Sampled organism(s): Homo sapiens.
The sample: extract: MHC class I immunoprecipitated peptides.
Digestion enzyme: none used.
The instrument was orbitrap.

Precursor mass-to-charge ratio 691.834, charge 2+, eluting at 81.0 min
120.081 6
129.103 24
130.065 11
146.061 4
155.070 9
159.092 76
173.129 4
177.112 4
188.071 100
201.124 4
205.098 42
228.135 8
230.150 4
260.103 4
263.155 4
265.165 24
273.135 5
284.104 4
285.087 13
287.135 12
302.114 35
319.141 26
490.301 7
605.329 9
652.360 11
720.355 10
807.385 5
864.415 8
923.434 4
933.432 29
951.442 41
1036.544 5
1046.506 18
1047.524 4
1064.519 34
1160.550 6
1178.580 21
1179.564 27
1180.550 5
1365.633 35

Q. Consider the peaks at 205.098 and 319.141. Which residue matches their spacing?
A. The residue mass of asparagine (N) is 114.043, which matches the gap of 114.043.

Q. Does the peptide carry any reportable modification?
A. Nope.

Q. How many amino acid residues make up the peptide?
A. The peptide has 12 residues.

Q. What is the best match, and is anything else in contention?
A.
#1 KTFLDDSGSLNW (99%)

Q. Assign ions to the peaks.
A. 159.092 Imm-W, 205.098 y1, 951.442 b9, 302.114 y2-NH3, 1064.519 b10, 933.432 b9-H2O, 319.141 y2, 1178.580 b11, 1046.506 b10-H2O, 720.355 b6, 605.329 b5, 228.135 int(LN), 864.415 b8, 490.301 b4, 120.081 Imm-F, 1160.550 b11-H2O, 807.385 b7, 230.150 b2, 173.129 int(SL-CO), 201.124 int(SL)

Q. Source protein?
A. Protein flightless-1 homolog (FLII, Q13045), residues 532 to 543.

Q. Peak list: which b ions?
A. b2, b4, b5, b6, b7, b8, b9, b10 and b11.

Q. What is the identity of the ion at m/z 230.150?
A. The peak at m/z 230.150 is assigned to b2, which represents the first 2 residues (KT), charge 1+.